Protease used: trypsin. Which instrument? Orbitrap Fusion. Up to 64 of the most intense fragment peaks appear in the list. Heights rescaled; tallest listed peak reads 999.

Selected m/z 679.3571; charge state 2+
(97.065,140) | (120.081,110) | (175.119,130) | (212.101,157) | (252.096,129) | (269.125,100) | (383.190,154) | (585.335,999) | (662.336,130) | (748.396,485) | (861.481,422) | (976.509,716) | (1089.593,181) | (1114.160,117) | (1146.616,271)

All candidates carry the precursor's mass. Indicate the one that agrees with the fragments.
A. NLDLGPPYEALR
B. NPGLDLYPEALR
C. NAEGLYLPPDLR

Answer: B
How many b and y ions does each candidate match? 2 for A, 9 for B and 1 for C.

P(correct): 0.99
Fragment matches:
  175.119 y1
  212.101 b2
  252.096 b3-NH3
  269.125 b3
  383.190 internal-PGLD
  585.335 y5
  748.396 y6
  861.481 y7
  976.509 y8
  1089.593 y9
  1146.616 y10